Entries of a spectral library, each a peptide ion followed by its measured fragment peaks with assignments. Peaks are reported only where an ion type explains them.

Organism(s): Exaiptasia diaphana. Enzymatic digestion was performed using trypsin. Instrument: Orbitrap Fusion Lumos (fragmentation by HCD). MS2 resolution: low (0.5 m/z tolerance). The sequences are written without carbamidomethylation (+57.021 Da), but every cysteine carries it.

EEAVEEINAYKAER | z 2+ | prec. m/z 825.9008
136.08	11	imm(Y)
175.16	22	y1
231.13	21	a2
241.17	23	b2-H2O
259.09	46	b2
304.24	9	y2
312.16	34	b3-H2O
330.17	45	b3
358.24	10	y3-NH3
375.24	19	y3
401.25	10	a4
411.29	17	b4-H2O
429.26	15	b4
503.38	18	y4
540.24	9	b5-H2O
547.49	8	y9++
558.33	8	b5
611.86	15	y10++
661.47	14	y11++
666.43	21	y5
667.42	7	y5 13C
687.45	10	b6
697.17	22	y12++
737.46	24	y6
738.55	8	y6 13C
761.63	9	y13++
816.99	20	p-H2O++
834.49	13	y7-NH3
851.50	100	y7
852.50	20	y7 13C
947.55	7	y8-NH3
964.62	47	y8
965.61	20	y8 13C
1075.61	8	y9-H2O
1076.57	11	y9-NH3
1093.59	62	y9
1094.62	25	y9 13C
1120.61	10	a10
1204.64	10	y10-H2O
1222.72	96	y10
1223.68	49	y10 13C
1321.79	20	y11
1322.71	8	y11 13C
1392.77	12	y12
Posterior probability: 0.99